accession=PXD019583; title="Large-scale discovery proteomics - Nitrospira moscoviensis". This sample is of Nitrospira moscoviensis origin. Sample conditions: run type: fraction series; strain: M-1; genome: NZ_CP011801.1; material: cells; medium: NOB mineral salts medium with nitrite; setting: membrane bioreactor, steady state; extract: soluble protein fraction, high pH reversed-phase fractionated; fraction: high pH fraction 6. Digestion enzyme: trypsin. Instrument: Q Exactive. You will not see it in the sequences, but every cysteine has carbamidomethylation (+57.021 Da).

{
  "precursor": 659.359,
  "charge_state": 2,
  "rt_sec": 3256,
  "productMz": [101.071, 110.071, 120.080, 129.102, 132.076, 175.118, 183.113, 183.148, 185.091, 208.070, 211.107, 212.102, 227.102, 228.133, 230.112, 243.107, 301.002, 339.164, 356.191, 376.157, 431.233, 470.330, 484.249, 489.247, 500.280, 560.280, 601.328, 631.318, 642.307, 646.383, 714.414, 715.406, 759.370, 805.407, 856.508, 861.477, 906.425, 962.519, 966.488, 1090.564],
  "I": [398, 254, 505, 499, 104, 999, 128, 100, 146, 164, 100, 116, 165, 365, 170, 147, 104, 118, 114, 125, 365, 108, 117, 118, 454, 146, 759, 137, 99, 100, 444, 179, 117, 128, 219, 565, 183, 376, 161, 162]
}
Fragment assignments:
y1 175.12
y4 500.28
y5 601.33
y6 714.41
y7 861.48
y8 962.52
b2 228.13
b3 356.19
b2-NH3 211.11
b3-NH3 339.16
QT-H2O internal 212.10
QT internal 230.11
NQ internal 243.11
Imm-Q 101.07
Imm-F 120.08
Interpretation: LNQTFITPIDR
Est. probability: 99%
Could also be: none found
Mods: none
Intensity explained: 58%
Protein match: Phosphate transport regulator (NITMOv2_0712, A0A0K2G864)
Position in protein: 64-74
Protein's organism: Nitrospira moscoviensis